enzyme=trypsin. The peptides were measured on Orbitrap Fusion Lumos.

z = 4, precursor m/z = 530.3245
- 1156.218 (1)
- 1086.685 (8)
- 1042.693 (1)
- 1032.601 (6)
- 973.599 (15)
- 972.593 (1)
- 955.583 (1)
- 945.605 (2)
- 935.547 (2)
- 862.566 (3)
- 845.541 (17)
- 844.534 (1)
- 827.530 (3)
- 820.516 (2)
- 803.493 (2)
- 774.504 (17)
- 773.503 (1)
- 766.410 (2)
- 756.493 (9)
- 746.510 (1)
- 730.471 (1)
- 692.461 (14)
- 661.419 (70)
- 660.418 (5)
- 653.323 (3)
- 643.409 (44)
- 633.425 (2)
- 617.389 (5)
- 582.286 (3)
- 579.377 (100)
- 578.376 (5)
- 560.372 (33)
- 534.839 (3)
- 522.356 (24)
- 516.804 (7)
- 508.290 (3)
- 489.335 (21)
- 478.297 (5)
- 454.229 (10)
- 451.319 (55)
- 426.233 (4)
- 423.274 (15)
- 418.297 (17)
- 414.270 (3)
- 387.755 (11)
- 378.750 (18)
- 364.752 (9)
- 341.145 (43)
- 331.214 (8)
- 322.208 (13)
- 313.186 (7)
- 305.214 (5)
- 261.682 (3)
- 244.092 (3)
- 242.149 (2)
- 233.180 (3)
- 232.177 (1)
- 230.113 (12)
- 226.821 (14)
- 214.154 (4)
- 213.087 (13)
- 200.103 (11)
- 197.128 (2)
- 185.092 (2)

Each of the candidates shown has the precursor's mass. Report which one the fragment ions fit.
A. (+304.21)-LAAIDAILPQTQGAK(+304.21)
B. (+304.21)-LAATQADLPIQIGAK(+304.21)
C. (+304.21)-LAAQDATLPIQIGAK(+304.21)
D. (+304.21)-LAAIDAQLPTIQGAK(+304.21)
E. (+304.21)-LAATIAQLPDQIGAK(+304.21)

It is E, (+304.21)-LAATIAQLPDQIGAK(+304.21).

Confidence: 99%
Annotated peaks: 185.092: internal-PD-CO, 200.103: internal-AQ, 213.087: internal-PD, 214.154: internal-QL-CO, 242.149: internal-QL, 244.092: internal-DQ, 261.682: y2++, 305.214: cleaved tag, 313.186: internal-IAQ, 341.145: internal-PDQ, 418.297: b1+, 451.319: y1+, 454.229: internal-QLPD, 489.335: b2+, 508.290: y7-NH3++, 516.804: y7++, 522.356: y2+, 560.372: b3+, 579.377: y3+, 582.286: internal-PDQIGA, 633.425: a4+, 643.409: b4-H2O+, 661.419: b4+, 692.461: y4+, 746.510: a5+, 756.493: b5-H2O+, 774.504: b5+, 803.493: y5-NH3+, 820.516: y5+, 827.530: b6-H2O+, 845.541: b6+, 935.547: y6+, 945.605: a7+, 955.583: b7-H2O+, 973.599: b7+, 1032.601: y7+, 1086.685: b8+